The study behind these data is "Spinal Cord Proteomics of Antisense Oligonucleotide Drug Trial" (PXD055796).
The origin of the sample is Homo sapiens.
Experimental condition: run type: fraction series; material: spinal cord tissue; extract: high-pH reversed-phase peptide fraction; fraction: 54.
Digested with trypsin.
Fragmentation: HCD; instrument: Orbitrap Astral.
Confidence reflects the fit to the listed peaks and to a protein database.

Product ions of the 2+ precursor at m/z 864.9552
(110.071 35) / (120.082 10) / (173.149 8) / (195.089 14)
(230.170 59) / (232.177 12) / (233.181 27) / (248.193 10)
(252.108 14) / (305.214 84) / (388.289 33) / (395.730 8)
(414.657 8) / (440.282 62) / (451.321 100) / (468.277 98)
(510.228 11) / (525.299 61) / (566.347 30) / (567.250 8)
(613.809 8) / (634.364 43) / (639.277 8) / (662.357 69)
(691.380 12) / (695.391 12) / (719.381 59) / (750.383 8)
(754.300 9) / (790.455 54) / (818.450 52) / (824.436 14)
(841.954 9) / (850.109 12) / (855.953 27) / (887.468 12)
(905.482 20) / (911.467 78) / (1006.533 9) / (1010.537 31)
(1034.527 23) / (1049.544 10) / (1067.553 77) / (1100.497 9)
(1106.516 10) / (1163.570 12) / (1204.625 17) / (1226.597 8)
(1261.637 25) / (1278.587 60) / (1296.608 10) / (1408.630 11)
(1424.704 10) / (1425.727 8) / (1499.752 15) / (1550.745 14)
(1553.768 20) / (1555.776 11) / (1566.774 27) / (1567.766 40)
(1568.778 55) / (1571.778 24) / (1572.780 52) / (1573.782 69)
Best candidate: [+304.2071]-YGHGVSEEDK[+304.2071] (99%)
Modifications: a TMTpro tag on the N-terminus and a TMTpro tag on K10; Calculated mass: 1727.8976 Da; Precursor mass error: -1.0 ppm; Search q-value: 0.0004; Observed mass: 1727.896 Da; Order not shown by the fragments: none
Matched peaks: y1 = 451.321 | y2 = 566.347 | y3 = 695.391 | y4 = 824.436 | y5 = 911.467 | y6 = 1010.537 | y7 = 1067.553 | y8 = 1204.625 | y9 = 1261.637 | b1 = 468.277 | b2 = 525.299 | b3 = 662.357 | b4 = 719.381 | b5 = 818.450 | b6 = 905.482 | b7 = 1034.527 | b8 = 1163.570 | b9 = 1278.587 | y7-H2O = 1049.544 | b6-H2O = 887.468 | a1 = 440.282 | a3 = 634.364 | a5 = 790.455 | a7 = 1006.533 | precursor-H2O 2+ = 855.953 | internal GH = 195.089 | internal GHG = 252.108 | immonium H = 110.071 | whole tag = 305.214